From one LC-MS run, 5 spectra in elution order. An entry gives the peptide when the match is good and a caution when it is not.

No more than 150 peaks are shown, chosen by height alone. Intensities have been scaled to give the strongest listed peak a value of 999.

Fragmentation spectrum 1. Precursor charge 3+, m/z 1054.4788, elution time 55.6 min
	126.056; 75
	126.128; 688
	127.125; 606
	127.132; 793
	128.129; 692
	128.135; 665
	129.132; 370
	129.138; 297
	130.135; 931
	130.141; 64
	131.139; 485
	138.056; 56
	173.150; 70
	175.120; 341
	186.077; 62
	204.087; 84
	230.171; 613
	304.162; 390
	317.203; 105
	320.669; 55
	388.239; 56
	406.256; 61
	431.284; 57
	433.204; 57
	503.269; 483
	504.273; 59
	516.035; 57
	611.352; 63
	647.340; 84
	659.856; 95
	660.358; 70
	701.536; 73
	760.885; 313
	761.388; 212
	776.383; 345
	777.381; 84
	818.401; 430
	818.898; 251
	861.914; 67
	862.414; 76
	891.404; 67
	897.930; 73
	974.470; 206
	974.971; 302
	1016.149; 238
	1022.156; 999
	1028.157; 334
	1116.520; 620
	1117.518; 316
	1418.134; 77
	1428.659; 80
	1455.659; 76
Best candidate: [+229.1629]-SADAGSQK[+229.1629]DSDDSAAT[+79.9663]PQDETIEER
Est. probability: 0.98
Matched peaks:
m/z 130.135: reporter
m/z 127.132: reporter
m/z 128.129: reporter
m/z 126.128: reporter
m/z 128.135: reporter
m/z 1116.520: y9
m/z 230.171: tag ion
m/z 127.125: reporter
m/z 131.139: reporter
m/z 503.269: b3
m/z 818.401: b12 2+
m/z 304.162: y2
m/z 129.132: reporter
m/z 776.383: y6
m/z 175.120: y1
m/z 1117.518: y9 M+1
m/z 760.885: b11 2+
m/z 974.971: b16-H3PO4 2+ M+1
m/z 129.138: reporter
m/z 818.898: b12 2+ M+1
m/z 761.388: b11 2+ M+1
m/z 974.470: b16-H3PO4 2+
m/z 317.203: b1
m/z 659.856: b9 2+
m/z 777.381: y6 M+1
m/z 647.340: y5
m/z 1428.659: y13-H3PO4
m/z 862.414: b13 2+ M+1
m/z 660.358: b9 2+ M+1
m/z 891.404: y7
m/z 861.914: b13 2+
m/z 130.141: reporter
m/z 504.273: b3 M+1
m/z 433.204: y3
m/z 388.239: b2

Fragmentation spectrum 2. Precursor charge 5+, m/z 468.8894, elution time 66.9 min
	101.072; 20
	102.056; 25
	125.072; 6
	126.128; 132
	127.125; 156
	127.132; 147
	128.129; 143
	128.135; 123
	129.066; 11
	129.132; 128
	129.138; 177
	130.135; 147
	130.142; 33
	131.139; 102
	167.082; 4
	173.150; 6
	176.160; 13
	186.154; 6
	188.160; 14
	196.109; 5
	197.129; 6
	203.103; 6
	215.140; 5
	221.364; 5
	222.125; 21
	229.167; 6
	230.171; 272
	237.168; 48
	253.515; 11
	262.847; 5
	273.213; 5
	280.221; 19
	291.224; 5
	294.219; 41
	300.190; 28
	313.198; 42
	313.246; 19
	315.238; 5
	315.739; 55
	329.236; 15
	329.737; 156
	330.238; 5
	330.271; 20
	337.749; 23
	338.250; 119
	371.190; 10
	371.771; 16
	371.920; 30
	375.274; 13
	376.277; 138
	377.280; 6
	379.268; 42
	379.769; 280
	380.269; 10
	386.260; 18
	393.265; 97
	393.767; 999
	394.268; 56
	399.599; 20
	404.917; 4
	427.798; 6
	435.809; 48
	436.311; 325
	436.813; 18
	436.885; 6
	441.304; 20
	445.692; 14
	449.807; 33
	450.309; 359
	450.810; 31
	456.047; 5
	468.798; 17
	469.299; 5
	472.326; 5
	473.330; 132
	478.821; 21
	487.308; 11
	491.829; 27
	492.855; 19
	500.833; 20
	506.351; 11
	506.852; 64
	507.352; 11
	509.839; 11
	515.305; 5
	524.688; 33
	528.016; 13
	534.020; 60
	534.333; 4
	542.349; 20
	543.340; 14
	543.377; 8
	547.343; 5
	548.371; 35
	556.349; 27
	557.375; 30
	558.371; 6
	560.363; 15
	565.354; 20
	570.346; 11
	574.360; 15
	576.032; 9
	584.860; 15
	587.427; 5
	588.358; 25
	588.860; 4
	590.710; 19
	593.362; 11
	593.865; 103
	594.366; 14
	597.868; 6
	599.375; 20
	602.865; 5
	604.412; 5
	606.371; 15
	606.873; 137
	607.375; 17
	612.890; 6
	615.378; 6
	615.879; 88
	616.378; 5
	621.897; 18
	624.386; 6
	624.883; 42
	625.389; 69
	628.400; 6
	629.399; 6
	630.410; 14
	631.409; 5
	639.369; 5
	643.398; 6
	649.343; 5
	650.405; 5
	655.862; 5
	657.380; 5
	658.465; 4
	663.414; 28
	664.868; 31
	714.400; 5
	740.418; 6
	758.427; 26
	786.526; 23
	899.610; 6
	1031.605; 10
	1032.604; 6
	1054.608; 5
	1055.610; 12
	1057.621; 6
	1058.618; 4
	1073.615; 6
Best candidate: [+229.1629]-K[+229.1629]AQIITEK[+229.1629]T[+79.9663]SPK[+229.1629]
Est. probability: 0.60
Other candidates: [+229.1629]-K[+229.1629]AQIITEK[+229.1629]TS[+79.9663]PK[+229.1629] - 0.30; [+229.1629]-K[+229.1629]AQIIT[+79.9663]EK[+229.1629]TSPK[+229.1629] - 0.05
The peaks do not settle the modification site.
Matched peaks under the best match:
m/z 393.767: b3 2+
m/z 450.309: b4 2+
m/z 230.171: tag ion
m/z 129.138: reporter
m/z 127.125: reporter
m/z 329.737: b2 2+
m/z 130.135: reporter
m/z 127.132: reporter
m/z 128.129: reporter
m/z 376.277: y1
m/z 126.128: reporter
m/z 473.330: y2
m/z 129.132: reporter
m/z 128.135: reporter
m/z 131.139: reporter
m/z 615.879: y7-H3PO4 2+
m/z 506.852: b5 2+
m/z 534.020: b8 3+
m/z 394.268: b3 2+ M+1
m/z 237.168: y2 2+
m/z 294.219: b1 2+
m/z 548.371: b6-H2O 2+
m/z 130.142: reporter
m/z 664.868: y7 2+
m/z 450.810: b4 2+ M+1
m/z 557.375: b6 2+
m/z 102.056: imm E
m/z 588.358: int. TEK[+229.1629]
m/z 786.526: b3
m/z 101.072: imm Q
m/z 542.349: y3-H2O
m/z 565.354: y6-H3PO4 2+
m/z 500.833: y5-H3PO4 2+
m/z 441.304: b4-H2O 2+
m/z 621.897: b7 2+
m/z 560.363: y3
m/z 543.340: y3-NH3
m/z 507.352: b5 2+ M+1
m/z 570.346: int. TEK[+229.1629]-H2O
m/z 487.308: int. EK[+229.1629]
m/z 371.190: y4 2+
m/z 377.280: y1 M+1
m/z 612.890: b7-H2O 2+
m/z 899.610: b4
m/z 197.129: int. IT-H2O
m/z 643.398: y4-H3PO4
m/z 587.427: b1
m/z 469.299: int. EK[+229.1629]-H2O
m/z 330.238: b2 2+ M+1
m/z 655.862: y7-H2O 2+
m/z 215.140: int. IT
m/z 616.378: y7-H3PO4 2+ M+1
m/z 658.465: b2

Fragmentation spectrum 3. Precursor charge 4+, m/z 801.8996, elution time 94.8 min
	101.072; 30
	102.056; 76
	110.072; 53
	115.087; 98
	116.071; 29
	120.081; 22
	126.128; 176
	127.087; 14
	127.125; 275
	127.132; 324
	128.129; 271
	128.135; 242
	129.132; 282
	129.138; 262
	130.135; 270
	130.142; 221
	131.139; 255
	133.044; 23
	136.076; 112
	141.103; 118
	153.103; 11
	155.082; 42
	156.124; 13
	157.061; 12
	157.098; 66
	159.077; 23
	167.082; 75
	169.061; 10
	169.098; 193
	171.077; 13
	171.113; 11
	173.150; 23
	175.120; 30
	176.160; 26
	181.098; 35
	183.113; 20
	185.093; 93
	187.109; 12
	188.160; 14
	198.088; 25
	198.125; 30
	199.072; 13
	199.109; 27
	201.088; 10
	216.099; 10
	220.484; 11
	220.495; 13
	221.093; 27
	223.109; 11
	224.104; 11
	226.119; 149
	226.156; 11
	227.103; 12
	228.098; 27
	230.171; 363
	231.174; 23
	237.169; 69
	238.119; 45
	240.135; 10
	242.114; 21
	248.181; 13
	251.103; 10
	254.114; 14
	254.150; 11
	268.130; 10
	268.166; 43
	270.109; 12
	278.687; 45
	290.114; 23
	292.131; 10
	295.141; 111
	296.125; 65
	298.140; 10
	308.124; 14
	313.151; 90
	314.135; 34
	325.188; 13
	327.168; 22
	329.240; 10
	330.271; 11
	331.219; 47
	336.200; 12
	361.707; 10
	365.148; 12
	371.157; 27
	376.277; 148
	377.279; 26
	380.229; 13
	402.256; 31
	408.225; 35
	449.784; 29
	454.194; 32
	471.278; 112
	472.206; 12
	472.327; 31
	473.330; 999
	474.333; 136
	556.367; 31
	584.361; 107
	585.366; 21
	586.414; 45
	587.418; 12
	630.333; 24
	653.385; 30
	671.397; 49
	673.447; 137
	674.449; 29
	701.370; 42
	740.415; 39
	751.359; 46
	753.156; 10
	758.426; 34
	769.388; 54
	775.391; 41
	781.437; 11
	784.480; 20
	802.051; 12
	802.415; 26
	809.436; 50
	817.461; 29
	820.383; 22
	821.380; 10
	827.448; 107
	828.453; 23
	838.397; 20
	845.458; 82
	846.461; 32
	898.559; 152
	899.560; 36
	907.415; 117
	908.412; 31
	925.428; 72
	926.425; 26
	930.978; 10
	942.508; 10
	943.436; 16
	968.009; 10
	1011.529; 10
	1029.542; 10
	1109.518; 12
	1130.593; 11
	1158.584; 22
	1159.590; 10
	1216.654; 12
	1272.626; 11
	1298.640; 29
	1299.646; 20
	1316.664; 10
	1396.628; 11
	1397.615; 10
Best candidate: [+229.1629]-TAS[+79.9663]ISSSPSEGTPAVGSYGC[+57.0215]TPQSLPK[+229.1629]
Est. probability: 0.98
Matched peaks:
m/z 473.330: y2
m/z 230.171: tag ion
m/z 127.132: reporter
m/z 129.132: reporter
m/z 127.125: reporter
m/z 128.129: reporter
m/z 130.135: reporter
m/z 129.138: reporter
m/z 131.139: reporter
m/z 128.135: reporter
m/z 130.142: reporter
m/z 169.098: int. PA
m/z 126.128: reporter
m/z 898.559: y6
m/z 226.119: int. PQ
m/z 376.277: y1
m/z 673.447: y4
m/z 474.333: y2 M+1
m/z 141.103: int. PA-CO
m/z 471.278: b3-H3PO4
m/z 136.076: imm Y
m/z 295.141: int. PQS-H2O
m/z 584.361: b4-H3PO4
m/z 185.093: int. SP
m/z 313.151: int. PQS
m/z 845.458: b7-H3PO4
m/z 102.056: imm E
m/z 167.082: int. SP-H2O
m/z 925.428: b7-H2O
m/z 237.169: y2 2+
m/z 157.098: int. VG
m/z 296.125: int. PSE-H2O
m/z 671.397: b5-H3PO4
m/z 331.219: b1
m/z 751.359: b5-H2O
m/z 586.414: y3
m/z 268.166: int. PAV
m/z 899.560: y6 M+1
m/z 181.098: int. TP-H2O
m/z 314.135: int. PSE
m/z 758.426: b6-H3PO4
m/z 846.461: b7-H3PO4 M+1
m/z 402.256: b2
m/z 198.125: int. PQ-CO
m/z 101.072: imm Q
m/z 449.784: y6 2+
m/z 674.449: y4 M+1
m/z 199.109: int. TP
m/z 221.093: int. YG
m/z 371.157: int. PSEG
m/z 926.425: b7-H2O M+1
m/z 377.279: y1 M+1
m/z 198.088: int. QS-H2O
m/z 159.077: int. GT
m/z 133.044: imm C(cam)
m/z 290.114: int. GSY-H2O
m/z 231.174: tag ion M+1
m/z 1158.584: b10-H3PO4
m/z 327.168: int. TPQ
m/z 585.366: b4-H3PO4 M+1
m/z 784.480: y5-NH3
m/z 838.397: b6-H2O
m/z 943.436: b7
m/z 308.124: int. GSY
m/z 325.188: int. PAVG
m/z 472.206: int. PSEGT
m/z 587.418: y3 M+1
m/z 365.148: int. GSYG
m/z 1216.654: y9
m/z 1109.518: b9-H2O
m/z 223.109: int. SY-CO
m/z 1396.628: b12-H2O
m/z 171.113: int. AV
m/z 1316.664: b12-H3PO4
m/z 1159.590: b10-H3PO4 M+1
m/z 1029.542: b9-H3PO4
m/z 216.099: int. QS
m/z 251.103: int. SY
m/z 942.508: b8-H3PO4

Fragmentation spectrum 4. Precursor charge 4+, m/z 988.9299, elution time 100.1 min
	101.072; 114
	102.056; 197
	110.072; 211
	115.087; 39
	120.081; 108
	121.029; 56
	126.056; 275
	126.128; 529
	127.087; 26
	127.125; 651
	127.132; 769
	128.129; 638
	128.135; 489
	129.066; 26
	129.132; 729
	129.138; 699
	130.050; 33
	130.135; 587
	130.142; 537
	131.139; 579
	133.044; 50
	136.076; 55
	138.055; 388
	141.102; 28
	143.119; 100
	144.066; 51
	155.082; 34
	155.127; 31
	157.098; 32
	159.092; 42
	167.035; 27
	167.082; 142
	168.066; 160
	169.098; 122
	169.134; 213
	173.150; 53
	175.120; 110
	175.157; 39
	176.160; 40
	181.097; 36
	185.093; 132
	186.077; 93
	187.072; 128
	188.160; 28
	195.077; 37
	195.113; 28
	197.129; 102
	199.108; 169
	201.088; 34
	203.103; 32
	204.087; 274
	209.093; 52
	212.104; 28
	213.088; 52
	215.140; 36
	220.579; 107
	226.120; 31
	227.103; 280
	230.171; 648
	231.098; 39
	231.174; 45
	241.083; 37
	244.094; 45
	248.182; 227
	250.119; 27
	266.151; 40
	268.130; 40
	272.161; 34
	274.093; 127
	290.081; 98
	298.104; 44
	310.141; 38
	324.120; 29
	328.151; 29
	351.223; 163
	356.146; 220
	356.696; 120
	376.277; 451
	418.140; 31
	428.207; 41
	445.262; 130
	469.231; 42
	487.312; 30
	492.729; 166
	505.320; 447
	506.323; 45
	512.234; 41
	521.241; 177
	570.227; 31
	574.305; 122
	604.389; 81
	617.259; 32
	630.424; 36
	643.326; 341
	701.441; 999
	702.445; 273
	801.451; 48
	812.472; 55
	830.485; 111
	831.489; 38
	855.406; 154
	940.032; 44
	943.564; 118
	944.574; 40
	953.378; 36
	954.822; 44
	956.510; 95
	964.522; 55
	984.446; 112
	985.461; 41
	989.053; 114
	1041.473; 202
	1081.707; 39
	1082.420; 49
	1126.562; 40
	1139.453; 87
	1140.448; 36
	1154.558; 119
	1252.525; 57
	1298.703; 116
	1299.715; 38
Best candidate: [+229.1629]-GSAES[+79.9663]PDEGITTTEGEGEC[+57.0215]EQT[+79.9663]PEELEPVEK[+229.1629]
Est. probability: 0.50
Other candidates: [+229.1629]-GSAES[+79.9663]PDEGITT[+79.9663]TEGEGEC[+57.0215]EQTPEELEPVEK[+229.1629] - 0.15; [+229.1629]-GSAES[+79.9663]PDEGITTT[+79.9663]EGEGEC[+57.0215]EQTPEELEPVEK[+229.1629] - 0.10; [+229.1629]-GSAES[+79.9663]PDEGIT[+79.9663]TTEGEGEC[+57.0215]EQTPEELEPVEK[+229.1629] - 0.10
The peaks do not settle the modification site.
Matched peaks under the best match:
m/z 701.441: y4
m/z 127.132: reporter
m/z 129.132: reporter
m/z 129.138: reporter
m/z 127.125: reporter
m/z 230.171: tag ion
m/z 128.129: reporter
m/z 130.135: reporter
m/z 131.139: reporter
m/z 130.142: reporter
m/z 126.128: reporter
m/z 128.135: reporter
m/z 376.277: y1
m/z 505.320: y2
m/z 643.326: b5-H3PO4
m/z 702.445: y4 M+1
m/z 356.146: int. PEE
m/z 1041.473: b9-H3PO4
m/z 102.056: imm E
m/z 351.223: y4 2+
m/z 855.406: b7-H3PO4
m/z 445.262: b3
m/z 574.305: b4
m/z 1154.558: b10-H3PO4
m/z 943.564: y6
m/z 1298.703: y9
m/z 101.072: imm Q
m/z 984.446: b8-H3PO4
m/z 830.485: y5
m/z 1139.453: b9
m/z 604.389: y3
m/z 1252.525: b10
m/z 812.472: y5-H2O
m/z 133.044: imm C(cam)
m/z 1082.420: b8
m/z 506.323: y2 M+1
m/z 244.094: int. GEG
m/z 231.174: tag ion M+1
m/z 469.231: int. PEEL
m/z 512.234: int. PDEGI
m/z 944.574: y6 M+1
m/z 1299.715: y9 M+1
m/z 831.489: y5 M+1
m/z 953.378: b7
m/z 1140.448: b9 M+1
m/z 272.161: int. GIT
m/z 418.140: int. C[+57.0215]EQ
m/z 487.312: y2-H2O

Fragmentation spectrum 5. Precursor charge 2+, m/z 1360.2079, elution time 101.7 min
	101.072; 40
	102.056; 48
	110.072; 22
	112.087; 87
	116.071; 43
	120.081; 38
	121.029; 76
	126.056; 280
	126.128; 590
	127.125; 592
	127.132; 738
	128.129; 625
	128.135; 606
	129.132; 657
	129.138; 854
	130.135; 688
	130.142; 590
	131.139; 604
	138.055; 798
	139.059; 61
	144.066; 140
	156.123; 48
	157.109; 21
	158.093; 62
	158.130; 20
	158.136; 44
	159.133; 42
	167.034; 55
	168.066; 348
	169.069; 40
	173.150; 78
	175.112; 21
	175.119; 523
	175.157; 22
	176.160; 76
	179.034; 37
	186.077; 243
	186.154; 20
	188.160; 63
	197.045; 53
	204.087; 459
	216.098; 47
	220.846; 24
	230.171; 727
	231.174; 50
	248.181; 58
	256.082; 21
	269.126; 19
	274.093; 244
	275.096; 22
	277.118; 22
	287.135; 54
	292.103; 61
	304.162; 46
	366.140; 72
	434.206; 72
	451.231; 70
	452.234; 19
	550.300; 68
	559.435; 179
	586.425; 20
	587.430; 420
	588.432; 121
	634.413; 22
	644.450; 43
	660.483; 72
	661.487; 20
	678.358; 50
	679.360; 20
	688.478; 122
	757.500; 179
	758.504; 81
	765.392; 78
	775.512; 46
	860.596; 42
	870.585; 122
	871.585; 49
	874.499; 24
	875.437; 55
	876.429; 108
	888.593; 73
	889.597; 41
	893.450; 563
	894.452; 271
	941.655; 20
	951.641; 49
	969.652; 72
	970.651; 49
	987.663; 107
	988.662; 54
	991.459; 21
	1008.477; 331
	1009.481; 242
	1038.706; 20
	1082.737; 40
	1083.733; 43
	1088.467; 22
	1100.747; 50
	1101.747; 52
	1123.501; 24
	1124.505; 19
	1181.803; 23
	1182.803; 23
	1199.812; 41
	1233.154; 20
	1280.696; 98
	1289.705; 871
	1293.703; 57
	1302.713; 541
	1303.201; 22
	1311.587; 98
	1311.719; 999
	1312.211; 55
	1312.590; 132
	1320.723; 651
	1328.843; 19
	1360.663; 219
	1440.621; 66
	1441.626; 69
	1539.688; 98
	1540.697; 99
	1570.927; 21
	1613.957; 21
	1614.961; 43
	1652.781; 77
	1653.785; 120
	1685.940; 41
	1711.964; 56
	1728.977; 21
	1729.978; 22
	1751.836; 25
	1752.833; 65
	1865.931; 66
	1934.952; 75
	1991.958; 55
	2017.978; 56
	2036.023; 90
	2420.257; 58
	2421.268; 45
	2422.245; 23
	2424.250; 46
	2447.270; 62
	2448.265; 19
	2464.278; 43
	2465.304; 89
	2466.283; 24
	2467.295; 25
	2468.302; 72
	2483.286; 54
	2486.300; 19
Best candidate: [+229.1629]-K[+229.1629]TS[+79.9663]LVIVESTDDQSQVFER
Est. probability: 0.85
Other candidates: [+229.1629]-K[+229.1629]TSLVIVES[+79.9663]TDDQSQVFER - 0.10
The peaks do not settle the modification site.
Matched peaks under the best match:
m/z 129.138: reporter
m/z 127.132: reporter
m/z 230.171: tag ion
m/z 130.135: reporter
m/z 129.132: reporter
m/z 128.129: reporter
m/z 128.135: reporter
m/z 131.139: reporter
m/z 127.125: reporter
m/z 126.128: reporter
m/z 130.142: reporter
m/z 893.450: y7
m/z 175.119: y1
m/z 587.430: b1
m/z 1008.477: y8
m/z 894.452: y7 M+1
m/z 1009.481: y8 M+1
m/z 559.435: a1
m/z 757.500: b3-H3PO4
m/z 1312.590: y11 M+1
m/z 688.478: b2
m/z 870.585: b4-H3PO4
m/z 588.432: b1 M+1
m/z 1653.785: y14 M+1
m/z 876.429: y15 2+
m/z 1540.697: y13 M+1
m/z 1539.688: y13
m/z 1311.587: y11
m/z 112.087: imm R-NH3
m/z 758.504: b3-H3PO4 M+1
m/z 765.392: y6
m/z 1652.781: y14
m/z 434.206: y3-NH3
m/z 660.483: a2
m/z 969.652: b5-H3PO4
m/z 451.231: y3
m/z 1441.626: y12 M+1
m/z 550.300: y4
m/z 1440.621: y12
m/z 158.093: y1-NH3
m/z 875.437: y7-H2O
m/z 287.135: y2-NH3
m/z 678.358: y5
m/z 231.174: tag ion M+1
m/z 970.651: b5-H3PO4 M+1
m/z 871.585: b4-H3PO4 M+1
m/z 102.056: imm E
m/z 304.162: y2
m/z 1083.733: b6-H3PO4 M+1
m/z 101.072: imm Q
m/z 1082.737: b6-H3PO4
m/z 120.081: imm F
m/z 1751.836: y15
m/z 1123.501: y9
m/z 1182.803: b7-H3PO4 M+1
m/z 1181.803: b7-H3PO4
m/z 1729.978: b12-H3PO4 M+1
m/z 157.109: y1-H2O
m/z 991.459: y8-NH3
m/z 1728.977: b12-H3PO4
m/z 1613.957: b11-H3PO4
m/z 679.360: y5 M+1
m/z 661.487: a2 M+1
m/z 452.234: y3 M+1
m/z 1124.505: y9 M+1

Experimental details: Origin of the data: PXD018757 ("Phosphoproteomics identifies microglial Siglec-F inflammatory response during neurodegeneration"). The sample under study is from Mus musculus. Conditions of this sample: method: TMT labelled, phosphopeptide enrichment, LC-MS/MS. The digest was prepared with trypsin. The data were collected using HCD fragmentation.